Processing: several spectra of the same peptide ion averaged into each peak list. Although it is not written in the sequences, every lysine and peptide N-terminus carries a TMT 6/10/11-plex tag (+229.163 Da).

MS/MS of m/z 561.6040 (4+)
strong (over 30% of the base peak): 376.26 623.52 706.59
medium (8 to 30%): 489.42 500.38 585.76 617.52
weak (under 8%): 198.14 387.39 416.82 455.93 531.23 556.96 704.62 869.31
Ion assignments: 376.26: y1 +K, 489.42: y2 +I, 617.52: y3 +Q, 704.62: y4 +S, 387.39: b3(2+) +KAD, 500.38: b5(2+) +LI, 585.76: b7(2+) +LG, 706.59: b9(2+) +EI, 869.31: b12-18(2+)
Proposed peptide: KADLILGEIQSQIK 99%
PTMs: only the fixed ones

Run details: The biological material was derived from Zea mays. Fragmentation method: CID. Fragments were measured at unit resolution, so match them within 0.5 m/z.